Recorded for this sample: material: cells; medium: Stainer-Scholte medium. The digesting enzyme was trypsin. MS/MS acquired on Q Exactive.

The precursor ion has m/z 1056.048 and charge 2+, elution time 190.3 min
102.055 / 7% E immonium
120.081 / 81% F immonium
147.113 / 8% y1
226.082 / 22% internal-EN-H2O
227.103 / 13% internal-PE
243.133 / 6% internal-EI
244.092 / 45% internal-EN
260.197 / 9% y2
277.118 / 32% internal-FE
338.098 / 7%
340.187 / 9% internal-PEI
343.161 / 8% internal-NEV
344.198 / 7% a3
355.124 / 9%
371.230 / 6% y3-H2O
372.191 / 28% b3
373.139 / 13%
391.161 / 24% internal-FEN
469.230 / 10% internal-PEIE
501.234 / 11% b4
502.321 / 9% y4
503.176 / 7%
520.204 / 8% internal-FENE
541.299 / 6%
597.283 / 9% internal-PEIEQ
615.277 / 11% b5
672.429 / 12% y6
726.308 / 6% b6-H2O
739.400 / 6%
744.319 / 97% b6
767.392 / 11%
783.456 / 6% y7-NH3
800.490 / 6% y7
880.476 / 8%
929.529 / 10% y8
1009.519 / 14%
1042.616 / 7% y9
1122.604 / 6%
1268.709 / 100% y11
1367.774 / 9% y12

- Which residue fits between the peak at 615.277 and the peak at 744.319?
  The interval measures 129.042 and matches glutamate (E), residue mass 129.043.

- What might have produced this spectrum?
  #1 [-17.0265]-QLFENEVPEIEQGLLEIK (prob. 99%)

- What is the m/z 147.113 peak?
  Identity of m/z 147.113: y1 - the last residue (K), charge 1+.

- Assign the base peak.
  The peak at m/z 1268.709 is the ion y11, which here means the last 11 residues (PEIEQGLLEIK), charge 1+.